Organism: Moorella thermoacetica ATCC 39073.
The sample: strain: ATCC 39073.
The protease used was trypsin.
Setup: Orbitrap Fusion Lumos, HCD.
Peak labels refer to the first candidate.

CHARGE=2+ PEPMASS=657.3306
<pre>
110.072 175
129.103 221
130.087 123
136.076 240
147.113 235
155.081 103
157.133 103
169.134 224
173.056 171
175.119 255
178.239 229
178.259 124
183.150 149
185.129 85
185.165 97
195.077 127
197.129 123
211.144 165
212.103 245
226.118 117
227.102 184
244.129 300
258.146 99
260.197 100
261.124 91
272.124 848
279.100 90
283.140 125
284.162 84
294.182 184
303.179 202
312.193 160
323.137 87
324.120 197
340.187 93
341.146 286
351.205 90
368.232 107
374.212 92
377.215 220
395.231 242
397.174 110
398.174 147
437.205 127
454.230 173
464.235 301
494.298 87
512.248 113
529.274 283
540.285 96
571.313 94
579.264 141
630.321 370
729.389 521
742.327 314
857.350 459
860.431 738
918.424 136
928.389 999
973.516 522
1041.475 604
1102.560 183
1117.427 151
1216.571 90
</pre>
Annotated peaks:
175.119 → y1 +R
303.179 → y2 +Q
529.274 → y4 +PE
630.321 → y5 +T
729.389 → y6 +V
860.431 → y7 +M
973.516 → y8 +L
1102.560 → y9 +E
212.103 → b2 +NP
341.146 → b3 +E
454.230 → b4 +L
512.248 → y4-NH3
195.077 → b2-NH3
323.137 → b3-H2O
324.120 → b3-NH3
437.205 → b4-NH3
340.187 → internal PEL
Sequence: NPELMVTPEQR
Match probability: 0.99
Also possible: n/a
Precursor error: +1.6 ppm; Matched intensity: 32%; Cleavages seen: 8 of 10; Observed mass: 1312.647 Da; Specificity: one end was not made by the enzyme; Order not shown by the fragments: N1-P2, P8-E9